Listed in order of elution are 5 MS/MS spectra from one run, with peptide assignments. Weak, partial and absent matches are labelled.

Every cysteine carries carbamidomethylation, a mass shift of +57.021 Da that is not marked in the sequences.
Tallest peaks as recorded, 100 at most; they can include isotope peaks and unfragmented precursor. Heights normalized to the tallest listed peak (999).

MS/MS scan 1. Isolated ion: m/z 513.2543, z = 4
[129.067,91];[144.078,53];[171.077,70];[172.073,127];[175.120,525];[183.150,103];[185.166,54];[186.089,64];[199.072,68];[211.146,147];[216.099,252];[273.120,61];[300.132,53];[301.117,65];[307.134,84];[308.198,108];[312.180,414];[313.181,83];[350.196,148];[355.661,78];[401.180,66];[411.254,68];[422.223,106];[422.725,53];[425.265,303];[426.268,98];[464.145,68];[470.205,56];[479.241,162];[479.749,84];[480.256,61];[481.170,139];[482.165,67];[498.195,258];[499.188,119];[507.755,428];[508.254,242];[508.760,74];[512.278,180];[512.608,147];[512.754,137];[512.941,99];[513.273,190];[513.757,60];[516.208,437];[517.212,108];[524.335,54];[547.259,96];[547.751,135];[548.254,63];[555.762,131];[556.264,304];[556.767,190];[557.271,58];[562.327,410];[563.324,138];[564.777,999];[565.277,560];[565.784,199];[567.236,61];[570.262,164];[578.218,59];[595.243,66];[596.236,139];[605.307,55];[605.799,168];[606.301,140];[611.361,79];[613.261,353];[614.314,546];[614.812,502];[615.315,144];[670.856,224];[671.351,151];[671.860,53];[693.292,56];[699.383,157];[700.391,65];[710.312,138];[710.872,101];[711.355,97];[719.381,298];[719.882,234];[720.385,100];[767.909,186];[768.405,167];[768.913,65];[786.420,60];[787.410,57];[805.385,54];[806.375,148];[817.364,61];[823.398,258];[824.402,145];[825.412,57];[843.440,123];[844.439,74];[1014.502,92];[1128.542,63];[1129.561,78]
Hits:
  TNGQDPPLVNGNGSHHLHR	0.99
Elemental formula: C85H132N32O28
Calculated monoisotopic mass: 2048.9889 Da
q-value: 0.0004
Precursor neutral mass: 2048.988 Da
Residues whose order the peaks leave open: T1-N2
What each peak is:
NG-28 internal: 144.078
NG internal: 172.073
y1: 175.120
PL-28 internal: 183.150
GQ internal: 186.089
b2-17: 199.072
PL internal: 211.146
b2: 216.099
b3: 273.120
NGQ internal: 300.132
GQD internal: 301.117
PPL internal: 308.198
y2: 312.180
y2 13C: 313.181
y5(2+): 350.196
b4: 401.180
y7(2+): 422.223
y7(2+) 13C: 422.725
y3: 425.265
y3 13C: 426.268
y8(2+): 479.241
b5-18: 498.195
y9(2+): 507.755
y9(2+) 13C: 508.254
y9(2+) 13C2: 508.760
b5: 516.208
b5 13C: 517.212
y10-17(2+): 556.264
y10-17(2+) 13C: 556.767
y10-17(2+) 13C2: 557.271
y4: 562.327
y10(2+): 564.777
y10(2+) 13C: 565.277
y10(2+) 13C2: 565.784
b6-17: 596.236
y11-18(2+): 605.307
y11-17(2+): 605.799
y11-17(2+) 13C: 606.301
b6: 613.261
y11(2+): 614.314
y11(2+) 13C: 614.812
y11(2+) 13C2: 615.315
y12(2+): 670.856
b7-17: 693.292
y5: 699.383
y5 13C: 700.391
b7: 710.312
y13-17(2+): 710.872
y13(2+): 719.381
y13(2+) 13C: 719.882
y13(2+) 13C2: 720.385
y14(2+): 767.909
y14(2+) 13C: 768.405
y14(2+) 13C2: 768.913
y6: 786.420
b8-18: 805.385
b8-17: 806.375
b8: 823.398
b8 13C: 824.402
b8 13C2: 825.412
y7: 843.440
y7 13C: 844.439
y9: 1014.502
y10: 1128.542

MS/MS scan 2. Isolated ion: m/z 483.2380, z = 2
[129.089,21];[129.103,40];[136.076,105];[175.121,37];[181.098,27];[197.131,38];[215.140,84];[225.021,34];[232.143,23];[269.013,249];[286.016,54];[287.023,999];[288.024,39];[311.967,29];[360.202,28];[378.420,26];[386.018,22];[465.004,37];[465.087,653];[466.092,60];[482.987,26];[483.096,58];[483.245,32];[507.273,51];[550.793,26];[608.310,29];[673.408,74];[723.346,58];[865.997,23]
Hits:
  ELDTFQGR	0.90
Elemental formula: C41H64N12O15
Calculated monoisotopic mass: 964.4614 Da
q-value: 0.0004
Precursor neutral mass: 964.461 Da
Residues whose order the peaks leave open: E1-L2
What each peak is:
y1: 175.121
a2: 215.140
y2: 232.143
y3: 360.202
precursor(2+): 483.245
y4: 507.273
y5: 608.310
y6: 723.346

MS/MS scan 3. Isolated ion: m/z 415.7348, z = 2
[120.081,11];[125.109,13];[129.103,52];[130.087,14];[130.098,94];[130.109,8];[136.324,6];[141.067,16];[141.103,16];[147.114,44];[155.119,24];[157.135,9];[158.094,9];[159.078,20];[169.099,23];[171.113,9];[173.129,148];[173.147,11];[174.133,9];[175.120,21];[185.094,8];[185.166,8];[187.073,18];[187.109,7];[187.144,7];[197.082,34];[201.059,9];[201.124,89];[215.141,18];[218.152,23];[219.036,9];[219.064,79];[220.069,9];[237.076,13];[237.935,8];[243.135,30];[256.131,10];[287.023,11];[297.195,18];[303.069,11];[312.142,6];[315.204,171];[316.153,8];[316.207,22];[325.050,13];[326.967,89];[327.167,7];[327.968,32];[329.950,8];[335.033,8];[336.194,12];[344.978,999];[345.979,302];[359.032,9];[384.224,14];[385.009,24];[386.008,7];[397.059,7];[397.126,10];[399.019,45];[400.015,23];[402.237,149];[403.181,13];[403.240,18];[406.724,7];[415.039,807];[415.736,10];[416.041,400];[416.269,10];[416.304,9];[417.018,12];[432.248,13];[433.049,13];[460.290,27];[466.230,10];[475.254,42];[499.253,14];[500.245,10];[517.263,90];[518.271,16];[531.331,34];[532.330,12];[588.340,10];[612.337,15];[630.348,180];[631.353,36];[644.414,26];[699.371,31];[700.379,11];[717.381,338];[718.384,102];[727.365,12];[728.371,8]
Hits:
  LSLDSPAK	0.99
Elemental formula: C36H63N9O13
Calculated monoisotopic mass: 829.4545 Da
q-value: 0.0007
Precursor neutral mass: 829.455 Da
Residues whose order the peaks leave open: none
What each peak is:
y1-18: 129.103
y1-17: 130.087
PA-28 internal: 141.103
y1: 147.114
PA internal: 169.099
a2: 173.129
a2 13C: 174.133
SP internal: 185.094
b2: 201.124
y2: 218.152
SPA internal: 256.131
y3-18: 297.195
y3: 315.204
SLD internal: 316.153
y3 13C: 316.207
y4-18: 384.224
y4: 402.237
y4 13C: 403.240
precursor(2+): 415.736
y5-18: 499.253
y5: 517.263
y5 13C: 518.271
y6-18: 612.337
y6: 630.348
y6 13C: 631.353
y7-18: 699.371
y7-18 13C: 700.379
y7: 717.381
y7 13C: 718.384

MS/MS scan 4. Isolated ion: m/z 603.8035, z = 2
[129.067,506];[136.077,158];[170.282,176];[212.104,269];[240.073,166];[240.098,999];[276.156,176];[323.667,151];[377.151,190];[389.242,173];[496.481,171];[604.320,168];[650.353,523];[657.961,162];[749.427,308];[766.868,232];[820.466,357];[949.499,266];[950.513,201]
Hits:
  EQEAVNFLEK	0.99
Elemental formula: C53H83N13O19
Calculated monoisotopic mass: 1205.5928 Da
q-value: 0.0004
Precursor neutral mass: 1205.592 Da
Residues whose order the peaks leave open: E1-Q2, N6-F7, E9-K10
What each peak is:
b2-18: 240.098
y2: 276.156
y3: 389.242
y5: 650.353
y6: 749.427
y7: 820.466
y8: 949.499

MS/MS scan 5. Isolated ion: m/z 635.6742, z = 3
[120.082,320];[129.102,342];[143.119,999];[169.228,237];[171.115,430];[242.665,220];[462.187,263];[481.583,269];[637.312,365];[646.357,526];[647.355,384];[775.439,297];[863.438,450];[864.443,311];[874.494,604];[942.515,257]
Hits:
  GLAEKFQVVASEGINNTK	0.60
Precursor neutral mass: 1904.001 Da
What each peak is:
imm. F: 120.082
y1-18: 129.102
a2: 143.119
b2: 171.115
b6: 646.357
b6 13C: 647.355

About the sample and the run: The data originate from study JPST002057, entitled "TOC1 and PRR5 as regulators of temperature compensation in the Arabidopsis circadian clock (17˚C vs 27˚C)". Sample species: Arabidopsis thaliana. The study asks how the Arabidopsis circadian clock keeps a near-24 h period across ambient temperatures, focusing on the clock repressors TOC1 and PRR5 and their temperature-dependent ubiquitination and degradation by the E3 ligase LKP2. Digested with trypsin. Fragmentation: HCD; instrument: Orbitrap Exploris 480.